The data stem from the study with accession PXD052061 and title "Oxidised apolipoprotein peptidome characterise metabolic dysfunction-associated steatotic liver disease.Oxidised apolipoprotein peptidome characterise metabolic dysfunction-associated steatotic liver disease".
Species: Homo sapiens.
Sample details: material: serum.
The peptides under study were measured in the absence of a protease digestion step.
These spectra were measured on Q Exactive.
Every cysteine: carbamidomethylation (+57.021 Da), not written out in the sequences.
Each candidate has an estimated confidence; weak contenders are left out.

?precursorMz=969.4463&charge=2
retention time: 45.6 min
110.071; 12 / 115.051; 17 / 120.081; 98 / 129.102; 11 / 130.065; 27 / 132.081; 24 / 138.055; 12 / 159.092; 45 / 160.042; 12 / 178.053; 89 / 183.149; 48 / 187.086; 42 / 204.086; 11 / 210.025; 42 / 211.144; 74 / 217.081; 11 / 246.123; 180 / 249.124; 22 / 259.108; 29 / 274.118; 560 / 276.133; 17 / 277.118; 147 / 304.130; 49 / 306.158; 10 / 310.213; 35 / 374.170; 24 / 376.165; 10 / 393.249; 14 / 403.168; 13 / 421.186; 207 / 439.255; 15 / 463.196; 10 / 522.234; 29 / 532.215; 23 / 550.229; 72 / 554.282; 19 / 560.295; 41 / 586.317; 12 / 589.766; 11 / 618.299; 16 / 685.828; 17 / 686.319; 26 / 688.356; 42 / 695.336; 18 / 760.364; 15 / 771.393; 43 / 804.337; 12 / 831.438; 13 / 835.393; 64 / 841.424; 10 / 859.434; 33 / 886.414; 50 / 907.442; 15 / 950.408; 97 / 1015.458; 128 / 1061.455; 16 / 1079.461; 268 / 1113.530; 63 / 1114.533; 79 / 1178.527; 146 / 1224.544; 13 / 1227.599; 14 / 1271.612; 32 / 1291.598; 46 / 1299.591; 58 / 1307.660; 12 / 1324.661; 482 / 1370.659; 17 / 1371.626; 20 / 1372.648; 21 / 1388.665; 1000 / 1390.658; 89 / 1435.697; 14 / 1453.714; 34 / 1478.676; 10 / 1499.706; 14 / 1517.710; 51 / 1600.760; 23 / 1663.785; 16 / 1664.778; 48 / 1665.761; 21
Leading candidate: SWFEPLVEDM(ox)QRQWA (high)
Modifications: oxidation on M10 | Calculated mass: 1936.8778 Da | Intensity explained: 84% | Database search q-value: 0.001 | Neutral mass: 1936.878 Da
Annotated peaks:
120.081  imm(F)
159.092  imm(W)
183.149  internal PL-28
211.144  internal PL
246.123  a2
249.124  internal FE-28
259.108  internal FE-18
274.118  b2
276.133  y2
277.118  internal FE
310.213  internal PLV
374.170  internal FEP
421.186  b3
439.255  internal EPLV
463.196  internal WFE
522.234  a4
532.215  b4-18
550.229  b4
554.282  internal PLVED
560.295  y4
589.766  y9^2
685.828  y11-18^2
686.319  y11-17^2
688.356  y5
760.364  b6
771.393  y6-64
831.438  a7
835.393  y6
841.424  b7-18
859.434  b7
886.414  y7-64
950.408  y7
1015.458  y8-64
1061.455  y8-18
1079.461  y8
1114.533  y9-64
1178.527  y9
1291.598  y10
1324.661  y11-64
1370.659  y11-18
1371.626  y11-17
1388.665  y11
1453.714  y12-64
1499.706  y12-18
1517.710  y12
1664.778  y13